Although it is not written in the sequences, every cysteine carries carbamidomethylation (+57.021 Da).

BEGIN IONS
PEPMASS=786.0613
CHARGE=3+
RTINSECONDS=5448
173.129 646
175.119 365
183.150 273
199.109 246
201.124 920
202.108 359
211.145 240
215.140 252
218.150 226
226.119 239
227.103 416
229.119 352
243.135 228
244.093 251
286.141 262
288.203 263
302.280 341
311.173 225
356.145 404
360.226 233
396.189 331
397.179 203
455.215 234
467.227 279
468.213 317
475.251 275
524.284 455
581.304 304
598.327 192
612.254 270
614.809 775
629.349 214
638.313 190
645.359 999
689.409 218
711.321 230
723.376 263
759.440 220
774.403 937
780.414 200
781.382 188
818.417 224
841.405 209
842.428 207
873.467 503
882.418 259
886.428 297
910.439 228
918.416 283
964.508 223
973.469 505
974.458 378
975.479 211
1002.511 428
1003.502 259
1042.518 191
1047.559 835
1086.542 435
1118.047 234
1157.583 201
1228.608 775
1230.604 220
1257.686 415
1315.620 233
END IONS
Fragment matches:
mz,ion
218.150,y2 +AK
360.226,y4 +AA
475.251,y5 +D
645.359,y7 +GL
774.403,y8 +E
873.467,y9 +V
1002.511,y10 +E
1228.608,y12 +PE
614.809,y12++
1315.620,y13 +S
244.093,b2 +EN
598.327,b6
201.124,y2-NH3
842.428,y16-H2O++
396.189,b4-H2O
397.179,b4-NH3
467.227,b5-H2O
468.213,b5-NH3
581.304,b6-NH3
638.313,b7-NH3
910.439,b9-H2O
199.109,int PE-CO
227.103,int PE
229.119,int EV
286.141,int VEG
356.145,int PEE
455.215,int PEEV
First choice: ENLGALGWSLSPEEVEGLDAAAK
Conf.: 0.99
Elemental formula: C103H162N26O37
Theoretical neutral mass: 2355.1594 Da
Intensity explained: 49%
Backbone bonds with an ion: 11 of 22
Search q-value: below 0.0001
Protein: NADP-dependent oxidoreductase domain-containing protein (Esi_0314_0014, D8LL18)
Protein positions: 317-339
Protein's organism: Ectocarpus siliculosus
Measured neutral mass: 2355.162 Da

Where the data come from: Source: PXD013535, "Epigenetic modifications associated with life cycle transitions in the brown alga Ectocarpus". Taxon: Ectocarpus siliculosus. Conditions of this sample: strain: Ec32; material: histones from isolated nuclei; extract: acid-extracted histones, SDS-PAGE gel band, protease digest. The digest was prepared with trypsin. Spectra were recorded on Q Exactive HF-X using HCD fragmentation.